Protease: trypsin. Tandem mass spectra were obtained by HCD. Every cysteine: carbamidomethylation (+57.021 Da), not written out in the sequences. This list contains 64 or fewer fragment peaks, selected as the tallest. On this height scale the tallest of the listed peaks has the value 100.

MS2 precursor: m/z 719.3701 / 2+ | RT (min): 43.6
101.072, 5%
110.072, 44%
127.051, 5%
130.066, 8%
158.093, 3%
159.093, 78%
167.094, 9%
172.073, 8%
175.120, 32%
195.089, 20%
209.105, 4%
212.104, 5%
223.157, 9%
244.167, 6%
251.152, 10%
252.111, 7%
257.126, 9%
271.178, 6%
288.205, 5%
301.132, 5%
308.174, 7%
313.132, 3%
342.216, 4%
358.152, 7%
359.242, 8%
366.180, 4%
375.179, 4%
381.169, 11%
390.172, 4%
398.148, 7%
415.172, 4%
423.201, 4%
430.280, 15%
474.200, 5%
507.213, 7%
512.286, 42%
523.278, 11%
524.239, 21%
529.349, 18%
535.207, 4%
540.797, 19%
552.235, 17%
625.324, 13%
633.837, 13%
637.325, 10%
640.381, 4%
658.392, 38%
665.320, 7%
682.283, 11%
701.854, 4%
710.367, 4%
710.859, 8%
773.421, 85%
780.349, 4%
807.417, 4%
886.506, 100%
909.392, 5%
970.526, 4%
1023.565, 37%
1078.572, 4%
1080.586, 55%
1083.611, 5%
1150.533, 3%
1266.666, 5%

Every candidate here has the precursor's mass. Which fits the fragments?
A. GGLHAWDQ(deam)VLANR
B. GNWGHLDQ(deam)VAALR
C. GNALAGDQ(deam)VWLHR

Choice B, GNWGHLDQ(deam)VAALR. b and y ions matched in the spectrum: 1 for A, 22 for B and 4 for C.

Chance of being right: 0.99
Peaks accounted for:
110.07	H immonium
158.09	y1-NH3
159.09	W immonium
167.09	internal-GH-CO
172.07	b2
175.12	y1
195.09	internal-GH
223.16	internal-HL-CO
251.15	internal-HL
271.18	y2-NH3
288.21	y2
301.13	internal-NW
308.17	internal-GHL
342.22	y3-NH3
358.15	b3
359.24	y3
366.18	internal-HLD
381.17	internal-WGH
398.15	b4-NH3
415.17	b4
423.20	internal-GHLD
430.28	y4
512.29	y9 2+
524.24	a5
529.35	y5
535.21	b5-NH3
540.80	y10 2+
552.24	b5
625.32	y11-NH3 2+
633.84	y11 2+
637.33	a6
658.39	y6
665.32	b6
710.37	p-H2O 2+
710.86	p-NH3 2+
773.42	y7
780.35	b7
886.51	y8
909.39	b8
1023.57	y9
1080.59	y10
1150.53	b11
1266.67	y11